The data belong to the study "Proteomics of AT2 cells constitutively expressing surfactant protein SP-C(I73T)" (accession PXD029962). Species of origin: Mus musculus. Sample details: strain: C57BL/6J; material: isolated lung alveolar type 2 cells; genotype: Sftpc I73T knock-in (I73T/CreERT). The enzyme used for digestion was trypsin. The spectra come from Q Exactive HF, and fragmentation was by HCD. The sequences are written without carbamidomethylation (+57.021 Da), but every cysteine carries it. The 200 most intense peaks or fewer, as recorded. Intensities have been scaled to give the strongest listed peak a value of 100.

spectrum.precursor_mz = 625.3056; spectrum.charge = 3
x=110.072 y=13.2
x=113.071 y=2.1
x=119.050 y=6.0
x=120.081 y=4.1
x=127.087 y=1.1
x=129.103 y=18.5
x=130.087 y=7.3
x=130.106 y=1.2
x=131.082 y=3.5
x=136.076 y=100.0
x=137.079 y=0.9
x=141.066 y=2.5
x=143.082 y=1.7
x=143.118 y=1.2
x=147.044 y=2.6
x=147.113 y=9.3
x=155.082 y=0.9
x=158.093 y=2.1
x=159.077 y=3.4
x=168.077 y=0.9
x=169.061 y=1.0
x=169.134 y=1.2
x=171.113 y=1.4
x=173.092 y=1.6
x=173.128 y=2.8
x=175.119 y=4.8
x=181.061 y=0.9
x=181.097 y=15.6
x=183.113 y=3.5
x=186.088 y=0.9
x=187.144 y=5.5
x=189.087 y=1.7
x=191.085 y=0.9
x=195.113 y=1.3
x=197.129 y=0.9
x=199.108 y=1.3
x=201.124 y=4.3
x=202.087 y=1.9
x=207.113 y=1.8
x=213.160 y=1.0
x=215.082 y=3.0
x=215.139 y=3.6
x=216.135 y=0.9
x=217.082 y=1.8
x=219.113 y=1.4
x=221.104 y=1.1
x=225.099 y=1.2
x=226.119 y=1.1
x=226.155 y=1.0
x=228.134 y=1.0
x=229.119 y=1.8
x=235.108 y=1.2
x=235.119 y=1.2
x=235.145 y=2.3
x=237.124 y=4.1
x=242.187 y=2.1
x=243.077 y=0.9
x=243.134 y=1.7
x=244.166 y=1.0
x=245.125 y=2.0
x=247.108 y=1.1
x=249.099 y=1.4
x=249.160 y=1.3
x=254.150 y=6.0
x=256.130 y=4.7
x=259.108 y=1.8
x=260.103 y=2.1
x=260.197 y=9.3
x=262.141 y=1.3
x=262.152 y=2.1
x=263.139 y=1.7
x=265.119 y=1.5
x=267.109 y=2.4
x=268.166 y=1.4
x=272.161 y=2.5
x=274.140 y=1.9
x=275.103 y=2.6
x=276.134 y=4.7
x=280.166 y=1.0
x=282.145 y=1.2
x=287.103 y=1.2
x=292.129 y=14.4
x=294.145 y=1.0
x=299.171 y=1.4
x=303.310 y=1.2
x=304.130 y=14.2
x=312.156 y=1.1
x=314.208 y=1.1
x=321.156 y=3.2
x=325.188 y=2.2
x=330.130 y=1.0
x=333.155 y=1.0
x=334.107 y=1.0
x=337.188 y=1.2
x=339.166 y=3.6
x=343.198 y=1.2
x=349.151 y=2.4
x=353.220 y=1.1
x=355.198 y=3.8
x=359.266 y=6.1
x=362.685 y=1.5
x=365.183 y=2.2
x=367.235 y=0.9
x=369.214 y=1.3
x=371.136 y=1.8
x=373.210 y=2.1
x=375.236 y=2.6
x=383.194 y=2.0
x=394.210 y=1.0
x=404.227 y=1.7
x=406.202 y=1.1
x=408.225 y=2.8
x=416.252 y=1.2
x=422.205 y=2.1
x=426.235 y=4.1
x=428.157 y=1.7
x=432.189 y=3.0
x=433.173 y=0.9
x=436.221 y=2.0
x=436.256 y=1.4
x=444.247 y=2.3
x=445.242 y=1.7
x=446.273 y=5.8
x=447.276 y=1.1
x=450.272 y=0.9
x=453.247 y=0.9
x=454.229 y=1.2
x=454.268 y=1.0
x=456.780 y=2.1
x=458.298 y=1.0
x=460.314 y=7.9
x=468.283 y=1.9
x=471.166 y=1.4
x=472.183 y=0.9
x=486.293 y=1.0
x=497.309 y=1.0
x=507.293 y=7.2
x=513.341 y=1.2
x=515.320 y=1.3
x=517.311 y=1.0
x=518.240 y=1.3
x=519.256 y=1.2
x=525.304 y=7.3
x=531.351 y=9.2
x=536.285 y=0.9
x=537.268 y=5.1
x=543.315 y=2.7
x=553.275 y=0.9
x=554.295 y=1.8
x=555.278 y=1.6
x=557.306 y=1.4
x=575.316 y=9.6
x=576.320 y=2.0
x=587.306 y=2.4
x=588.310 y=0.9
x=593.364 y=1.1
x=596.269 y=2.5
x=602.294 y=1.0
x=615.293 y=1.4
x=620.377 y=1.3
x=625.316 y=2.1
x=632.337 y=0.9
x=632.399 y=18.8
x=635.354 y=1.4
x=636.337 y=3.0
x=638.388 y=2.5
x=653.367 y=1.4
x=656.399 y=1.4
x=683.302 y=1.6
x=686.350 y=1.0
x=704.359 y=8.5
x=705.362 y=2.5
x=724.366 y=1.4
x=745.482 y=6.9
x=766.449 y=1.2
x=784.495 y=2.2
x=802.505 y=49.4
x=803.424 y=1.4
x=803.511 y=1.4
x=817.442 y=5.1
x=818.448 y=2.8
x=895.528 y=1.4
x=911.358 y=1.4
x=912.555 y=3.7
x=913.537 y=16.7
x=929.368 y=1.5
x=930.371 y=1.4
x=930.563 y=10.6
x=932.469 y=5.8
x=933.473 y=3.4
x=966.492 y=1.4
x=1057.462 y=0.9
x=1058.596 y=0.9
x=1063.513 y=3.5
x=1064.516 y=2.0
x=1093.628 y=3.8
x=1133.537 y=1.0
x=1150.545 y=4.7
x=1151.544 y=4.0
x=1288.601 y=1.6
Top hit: KSELEHSMDLEEALSR - probable
Mods: none
Chemical formula: C77H128N22O30S
Bonds covered: 13 of 15
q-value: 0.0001
Species: Mus musculus
Measured neutral mass: 1872.895 Da
Assignments: [(110.072, "H immonium"), (158.093, "y1-NH3"), (173.092, "b3²⁺"), (175.119, "y1"), (199.108, "b2-NH3"), (216.135, "b2"), (245.125, "y2-NH3"), (262.152, "y2"), (362.685, "b6²⁺"), (375.236, "y3"), (406.202, "b7²⁺"), (446.273, "y4"), (447.276, "y4 iso1"), (557.306, "y5-H2O"), (575.316, "y5"), (576.320, "y5 iso1"), (587.306, "b5"), (588.310, "b5 iso1"), (686.350, "y6-H2O"), (704.359, "y6"), (705.362, "y6 iso1"), (724.366, "b6"), (817.442, "y7"), (818.448, "y7 iso1"), (932.469, "y8"), (933.473, "y8 iso1"), (1057.462, "b9"), (1063.513, "y9"), (1064.516, "y9 iso1"), (1150.545, "y10"), (1151.544, "y10 iso1")]